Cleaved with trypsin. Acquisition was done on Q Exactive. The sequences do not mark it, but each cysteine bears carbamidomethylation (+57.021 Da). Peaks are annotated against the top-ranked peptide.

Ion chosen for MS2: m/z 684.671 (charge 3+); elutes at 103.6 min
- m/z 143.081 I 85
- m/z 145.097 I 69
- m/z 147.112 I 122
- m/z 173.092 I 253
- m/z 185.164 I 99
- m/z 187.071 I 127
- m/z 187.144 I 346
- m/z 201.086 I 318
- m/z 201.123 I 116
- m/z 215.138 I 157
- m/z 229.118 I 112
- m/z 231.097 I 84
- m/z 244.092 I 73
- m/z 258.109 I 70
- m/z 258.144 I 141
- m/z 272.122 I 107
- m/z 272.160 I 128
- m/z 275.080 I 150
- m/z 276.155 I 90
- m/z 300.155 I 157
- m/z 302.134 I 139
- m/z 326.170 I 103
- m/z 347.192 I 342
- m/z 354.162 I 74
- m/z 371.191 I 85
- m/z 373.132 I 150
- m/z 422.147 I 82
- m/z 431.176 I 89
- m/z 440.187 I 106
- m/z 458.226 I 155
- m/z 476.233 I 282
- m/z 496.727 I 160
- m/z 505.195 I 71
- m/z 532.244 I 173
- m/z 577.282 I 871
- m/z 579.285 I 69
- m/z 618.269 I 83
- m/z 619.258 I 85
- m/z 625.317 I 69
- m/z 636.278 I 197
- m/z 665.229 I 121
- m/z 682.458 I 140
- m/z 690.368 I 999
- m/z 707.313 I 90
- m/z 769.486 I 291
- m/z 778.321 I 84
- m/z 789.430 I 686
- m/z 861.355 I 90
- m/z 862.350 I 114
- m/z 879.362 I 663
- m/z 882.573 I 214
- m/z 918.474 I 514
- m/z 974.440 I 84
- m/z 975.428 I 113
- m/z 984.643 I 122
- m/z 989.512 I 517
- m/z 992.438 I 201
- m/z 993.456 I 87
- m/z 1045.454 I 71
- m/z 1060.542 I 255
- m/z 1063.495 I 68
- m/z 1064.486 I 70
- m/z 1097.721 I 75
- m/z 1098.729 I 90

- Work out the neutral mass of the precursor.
  2050.991 Da, the result of (m/z minus 1.00728) times 3.

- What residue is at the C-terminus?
  The residue is lysine (K).

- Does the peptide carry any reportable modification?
  No, none to report.

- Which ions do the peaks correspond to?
  143.081 -> AA internal | 147.112 -> y1 | 173.092 -> AE-CO internal | 187.144 -> a2 | 201.086 -> AE internal | 201.123 -> DL-CO internal | 215.138 -> b2 | 229.118 -> DL internal | 231.097 -> TE internal | 244.092 -> AGD internal | 258.144 -> y2-H2O | 272.122 -> AAE internal | 275.080 -> CN internal | 276.155 -> y2 | 300.155 -> DLA internal | 302.134 -> TEA internal | 347.192 -> y3 | 371.191 -> DLAA internal | 422.147 -> CNF internal | 431.176 -> TEAE internal | 458.226 -> y4-H2O | 476.233 -> y4 | 577.282 -> y5 | 618.269 -> b5-H2O | 619.258 -> b5-NH3 | 636.278 -> b5 | 690.368 -> y6 | 707.313 -> b6 | 789.430 -> y7 | 861.355 -> b8-H2O | 879.362 -> b8 | 918.474 -> y8 | 974.440 -> b9-H2O | 975.428 -> b9-NH3 | 989.512 -> y9 | 992.438 -> b9 | 1060.542 -> y10 | 1063.495 -> b10

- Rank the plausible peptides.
  TLCNFAGDLAAEVITEAEK
ID confidence: high
Alternative assignments: none in contention

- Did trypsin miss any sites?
  No.

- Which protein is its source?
  A-kinase anchor protein 11 (AKAP11, Q9UKA4), residues 1255 to 1273.